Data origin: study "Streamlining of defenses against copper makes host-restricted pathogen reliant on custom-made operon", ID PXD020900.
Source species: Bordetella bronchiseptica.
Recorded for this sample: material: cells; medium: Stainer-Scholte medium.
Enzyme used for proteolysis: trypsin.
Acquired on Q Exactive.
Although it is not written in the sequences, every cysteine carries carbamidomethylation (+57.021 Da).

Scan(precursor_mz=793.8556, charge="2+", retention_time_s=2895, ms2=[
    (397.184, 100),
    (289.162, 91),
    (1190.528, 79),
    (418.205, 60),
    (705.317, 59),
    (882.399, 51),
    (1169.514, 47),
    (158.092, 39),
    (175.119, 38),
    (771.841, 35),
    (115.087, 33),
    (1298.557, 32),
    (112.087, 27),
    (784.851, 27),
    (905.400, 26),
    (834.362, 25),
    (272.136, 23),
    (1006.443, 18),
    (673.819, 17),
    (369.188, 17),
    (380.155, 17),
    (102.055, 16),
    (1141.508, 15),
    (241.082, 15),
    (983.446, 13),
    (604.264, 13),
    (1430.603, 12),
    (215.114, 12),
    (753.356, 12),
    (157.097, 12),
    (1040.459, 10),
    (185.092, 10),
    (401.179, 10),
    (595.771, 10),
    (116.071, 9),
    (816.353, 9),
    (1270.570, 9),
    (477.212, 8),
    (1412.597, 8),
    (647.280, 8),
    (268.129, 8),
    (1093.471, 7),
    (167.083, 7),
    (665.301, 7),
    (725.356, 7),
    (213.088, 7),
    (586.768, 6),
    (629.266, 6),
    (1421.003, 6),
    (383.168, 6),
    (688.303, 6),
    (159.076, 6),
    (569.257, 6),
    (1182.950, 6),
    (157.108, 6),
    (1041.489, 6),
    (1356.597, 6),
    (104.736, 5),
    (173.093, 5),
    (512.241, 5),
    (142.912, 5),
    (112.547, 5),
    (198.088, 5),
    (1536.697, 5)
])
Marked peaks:
m/z 175.119: y1
m/z 289.162: y3
m/z 418.205: y4
m/z 604.264: y6
m/z 705.317: y7
m/z 834.362: y8
m/z 905.400: y9
m/z 1006.443: y10
m/z 1093.471: y11
m/z 1190.528: y12
m/z 595.771: y12^2+
m/z 673.819: y13^2+
m/z 241.082: b2
m/z 397.184: b3
m/z 753.356: b7
m/z 882.399: b8
m/z 983.446: b9
m/z 1040.459: b10
m/z 1169.514: b11
m/z 1298.557: b12
m/z 1412.597: b14
m/z 157.108: y1-18
m/z 158.092: y1-17
m/z 215.114: y2-17
m/z 272.136: y3-17
m/z 401.179: y4-17
m/z 816.353: y8-18
m/z 586.768: y12-18^2+
m/z 380.155: b3-17
m/z 477.212: b4-17
m/z 213.088: a2
m/z 369.188: a3
m/z 725.356: a7
m/z 1141.508: a11
m/z 784.851: precursor-18^2+
m/z 157.097: int PS-28
m/z 159.076: int TG
m/z 167.083: int PS-18
m/z 173.093: int TA
m/z 185.092: int PS
m/z 102.055: immonium E
m/z 112.087: immonium R-17
Possible identities:
1. [Gln->pyro-Glu]-QERPSTAETGEEGGR (firm)
Modifications: cyclisation to pyroglutamate on the N-terminus
Formula: C62H99N21O28
Matched intensity: 84%
Species: Bordetella bronchiseptica
Neutral mass: 1585.697 Da
Residues whose order the peaks leave open: Q1-E2